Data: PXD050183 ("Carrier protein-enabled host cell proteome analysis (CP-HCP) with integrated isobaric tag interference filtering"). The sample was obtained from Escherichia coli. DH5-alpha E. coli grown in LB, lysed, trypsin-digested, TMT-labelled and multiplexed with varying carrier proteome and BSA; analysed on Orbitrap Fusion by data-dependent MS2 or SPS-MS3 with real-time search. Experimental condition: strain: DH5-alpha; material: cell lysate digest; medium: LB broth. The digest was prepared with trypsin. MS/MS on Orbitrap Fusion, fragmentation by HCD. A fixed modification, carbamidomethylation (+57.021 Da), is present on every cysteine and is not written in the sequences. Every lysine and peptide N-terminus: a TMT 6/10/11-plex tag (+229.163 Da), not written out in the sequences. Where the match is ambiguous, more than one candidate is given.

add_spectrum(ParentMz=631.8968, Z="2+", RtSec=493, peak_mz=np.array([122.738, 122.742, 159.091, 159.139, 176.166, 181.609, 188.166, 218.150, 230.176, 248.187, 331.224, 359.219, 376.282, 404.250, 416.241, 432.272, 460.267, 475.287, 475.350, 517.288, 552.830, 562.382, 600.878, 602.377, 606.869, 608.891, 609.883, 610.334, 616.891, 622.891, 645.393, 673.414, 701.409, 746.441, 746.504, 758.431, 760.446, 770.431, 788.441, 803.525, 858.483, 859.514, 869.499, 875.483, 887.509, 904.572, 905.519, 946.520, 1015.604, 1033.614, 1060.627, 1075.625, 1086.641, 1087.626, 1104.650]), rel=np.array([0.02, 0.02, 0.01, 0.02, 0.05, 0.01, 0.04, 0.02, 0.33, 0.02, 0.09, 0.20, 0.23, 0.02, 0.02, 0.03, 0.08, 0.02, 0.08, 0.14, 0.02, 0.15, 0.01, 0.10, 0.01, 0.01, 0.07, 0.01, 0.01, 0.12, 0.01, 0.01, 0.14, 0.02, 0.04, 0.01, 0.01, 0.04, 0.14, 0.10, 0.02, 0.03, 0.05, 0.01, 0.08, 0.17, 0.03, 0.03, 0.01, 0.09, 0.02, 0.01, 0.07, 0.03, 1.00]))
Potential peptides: {"ETGIASVK": "near certain, 98%"}
Theoretical neutral mass: 1261.7647 Da; Mass error: +11.3 ppm; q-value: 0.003; Source protein: UPF0339 protein YegP (yegP, Q8X7I0); Organism: Escherichia coli; Residues whose order the peaks leave open: I4-A5
Fragment annotation: {"a1": 331.224, "b1": 359.219, "y1": 376.282, "a2": 432.272, "b2": 460.267, "y2": 475.350, "b3": 517.288, "y3": 562.382, "precursor-H2O++": 622.891, "a5": 673.414, "b5": 701.409, "y5": 746.504, "a6": 760.446, "b6-H2O": 770.431, "b6": 788.441, "y6": 803.525, "a7": 859.514, "b7-H2O": 869.499, "b7": 887.509, "y7": 904.572}